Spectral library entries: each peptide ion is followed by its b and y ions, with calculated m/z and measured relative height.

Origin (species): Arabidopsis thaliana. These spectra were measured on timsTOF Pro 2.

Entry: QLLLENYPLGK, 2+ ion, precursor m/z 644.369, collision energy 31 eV
```text
- 355.234 88 [b3]
- 577.334 52 [y5]
- 691.377 32 [y6]
- 820.420 53 [y7]
- 874.467 60 [b7]
- 933.504 64 [y8]
- 1046.588 100 [y9]
```

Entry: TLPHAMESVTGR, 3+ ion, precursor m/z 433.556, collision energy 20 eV
```text
- 260.148 25 [y5^2+]
- 333.188 16 [y3]
- 432.257 31 [y4]
- 449.251 23 [b4]
- 494.237 53 [y9^2+]
- 519.289 31 [y5]
- 520.288 21 [b5]
- 542.764 100 [y10^2+]
- 780.371 47 [b7]
- 850.409 31 [y8]
- 867.403 26 [b8]
- 987.468 29 [y9]
```

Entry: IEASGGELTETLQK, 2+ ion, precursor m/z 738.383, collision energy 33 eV
```text
- 243.134 100 [b2]
- 489.303 59 [y4]
- 618.346 43 [y5]
- 644.289 22 [b7]
- 719.393 38 [y6]
- 832.477 43 [y7]
- 961.520 55 [y8]
- 987.463 23 [b10]
- 1075.563 40 [y10]
- 1162.595 74 [y11]
- 1233.632 24 [y12]
- 1362.675 51 [y13]
```

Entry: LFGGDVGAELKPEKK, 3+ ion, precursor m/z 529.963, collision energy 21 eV
```text
- 261.160 56 [b2]
- 500.295 88 [y9^2+]
- 501.303 54 [y4]
- 549.830 97 [y10^2+]
- 607.343 81 [y11^2+]
- 629.398 38 [y5]
- 664.364 100 [y13^2+]
- 737.899 56 [y14^2+]
- 742.482 52 [y6]
- 999.583 80 [y9]
```

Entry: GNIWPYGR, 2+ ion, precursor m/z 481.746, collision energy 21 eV
```text
- 285.156 79 [b3]
- 471.235 67 [b4]
- 492.257 100 [y4]
- 678.336 83 [y5]
- 788.373 42 [b7]
- 791.420 64 [y6]
```

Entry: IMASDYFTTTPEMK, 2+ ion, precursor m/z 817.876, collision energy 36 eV
```text
- 403.201 65 [b4]
- 407.196 71 [y3]
- 504.249 25 [y4]
- 518.228 100 [b5]
- 605.296 62 [y5]
- 706.344 62 [y6]
- 807.392 70 [y7]
- 954.460 62 [y8]
- 1030.455 7 [b9]
- 1117.523 70 [y9]
- 1319.582 20 [y11]
- 1390.620 30 [y12]
```

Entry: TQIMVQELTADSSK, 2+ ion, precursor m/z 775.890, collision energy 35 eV
```text
- 230.114 100 [b2]
- 343.198 55 [b3]
- 436.204 60 [y4]
- 474.238 39 [b4]
- 507.241 5 [y5]
- 573.307 60 [b5]
- 721.373 49 [y7]
- 850.415 83 [y8]
- 978.474 31 [y9]
- 1077.542 30 [y10]
- 1208.583 27 [y11]
```

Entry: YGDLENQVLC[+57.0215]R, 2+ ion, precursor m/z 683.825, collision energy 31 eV
```text
- 335.150 100 [y2]
- 448.234 73 [y3]
- 578.246 75 [b5]
- 675.361 98 [y5]
- 789.404 58 [y6]
- 918.446 84 [y7]
- 1203.579 89 [y10]
```

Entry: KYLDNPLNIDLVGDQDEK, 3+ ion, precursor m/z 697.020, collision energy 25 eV
```text
- 366.190 99 [b6^2+]
- 452.225 100 [y8^2+]
- 479.753 58 [b8^2+]
- 634.320 27 [b5]
- 650.351 93 [b11^2+]
- 691.289 49 [y6]
- 699.885 87 [b12^2+]
- 790.358 44 [y7]
- 903.442 54 [y8]
- 958.499 39 [b8]
- 1018.469 49 [y9]
- 1131.553 17 [y10]
- 1186.610 47 [b10]
- 1299.694 32 [b11]
- 1569.776 6 [y14]
```

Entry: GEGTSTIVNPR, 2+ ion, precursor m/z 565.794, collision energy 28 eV
```text
- 485.283 83 [y4]
- 598.367 100 [y5]
- 699.415 45 [y6]
- 786.447 84 [y7]
- 887.495 74 [y8]
- 944.516 70 [y9]
```

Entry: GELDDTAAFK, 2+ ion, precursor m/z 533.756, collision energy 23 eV
```text
- 294.181 69 [y2]
- 300.155 62 [b3]
- 436.255 39 [y4]
- 537.303 67 [y5]
- 652.330 41 [y6]
- 767.357 100 [y7]
- 773.331 39 [b8]
- 880.441 47 [y8]
```

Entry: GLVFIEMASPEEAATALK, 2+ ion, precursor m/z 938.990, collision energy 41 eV
```text
- 260.197 48 [y2]
- 417.250 68 [b4]
- 432.282 58 [y4]
- 503.319 64 [y5]
- 530.334 55 [b5]
- 574.356 37 [y6]
- 659.376 40 [b6]
- 703.398 45 [y7]
- 790.417 41 [b7]
- 861.454 44 [b8]
- 929.494 48 [y9]
- 948.486 38 [b9]
- 1016.526 58 [y10]
- 1087.563 100 [y11]
- 1218.604 21 [y12]
- 1347.646 18 [y13]
- 1607.799 27 [y15]
```

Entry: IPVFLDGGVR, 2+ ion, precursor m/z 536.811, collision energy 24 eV
```text
- 388.230 72 [y4]
- 457.281 100 [b4]
- 503.257 16 [y5]
- 616.341 70 [y6]
- 763.410 93 [y7]
- 862.478 60 [y8]
- 959.531 77 [y9]
```

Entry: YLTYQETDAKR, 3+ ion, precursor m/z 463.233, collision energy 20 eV
```text
- 277.155 68 [b2]
- 374.251 8 [y3]
- 378.202 43 [b3]
- 424.217 56 [y7^2+]
- 489.278 38 [y4]
- 505.749 56 [y8^2+]
- 556.273 100 [y9^2+]
- 590.326 25 [y5]
- 612.815 25 [y10^2+]
- 719.368 35 [y6]
- 847.427 37 [y7]
- 1010.490 27 [y8]
```